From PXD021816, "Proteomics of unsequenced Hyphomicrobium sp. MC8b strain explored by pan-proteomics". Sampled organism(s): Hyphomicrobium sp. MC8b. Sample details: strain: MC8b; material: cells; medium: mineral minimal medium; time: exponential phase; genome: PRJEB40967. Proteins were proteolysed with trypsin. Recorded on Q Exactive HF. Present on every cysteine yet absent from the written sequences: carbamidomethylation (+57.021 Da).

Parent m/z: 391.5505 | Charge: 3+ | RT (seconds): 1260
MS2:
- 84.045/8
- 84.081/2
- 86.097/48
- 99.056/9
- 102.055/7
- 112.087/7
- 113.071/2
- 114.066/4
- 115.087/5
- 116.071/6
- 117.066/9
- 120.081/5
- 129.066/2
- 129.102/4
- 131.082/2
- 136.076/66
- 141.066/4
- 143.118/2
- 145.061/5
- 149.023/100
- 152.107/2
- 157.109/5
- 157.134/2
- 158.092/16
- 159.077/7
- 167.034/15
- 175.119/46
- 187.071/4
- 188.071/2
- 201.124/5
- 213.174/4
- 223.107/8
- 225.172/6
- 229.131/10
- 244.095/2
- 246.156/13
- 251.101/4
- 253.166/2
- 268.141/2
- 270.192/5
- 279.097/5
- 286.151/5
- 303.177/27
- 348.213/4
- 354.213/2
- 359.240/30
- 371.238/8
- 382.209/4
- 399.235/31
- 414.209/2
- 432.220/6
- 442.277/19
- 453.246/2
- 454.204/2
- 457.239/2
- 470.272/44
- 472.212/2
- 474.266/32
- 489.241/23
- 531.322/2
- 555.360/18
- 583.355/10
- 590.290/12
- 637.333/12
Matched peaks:
175.119,y1 +R
246.156,y2 +A
303.177,y3 +G
432.220,y4 +E
489.241,y5 +G
590.290,y6 +T
270.192,b2 +RL
399.235,b3 +E
470.272,b4 +A
583.355,b5 +L
157.109,y1-H2O
158.092,y1-NH3
229.131,y2-NH3
286.151,y3-NH3
414.209,y4-H2O
472.212,y5-NH3
253.166,b2-NH3
382.209,b3-NH3
453.246,b4-NH3
371.238,a3
442.277,a4
555.360,a5
129.066,int(GA)
131.082,int(TG-CO)
141.066,int(TG-H2O)
159.077,int(TG)
187.071,int(GE)
244.095,int(GEG)
84.045,imm E-H2O
86.097,imm L/I
102.055,imm E
112.087,imm R-NH3
Candidate: RLEALTGEGAR (prob. 0.50) or RIEALTGEGAR (prob. 0.50)
Observed mass: 1171.630 Da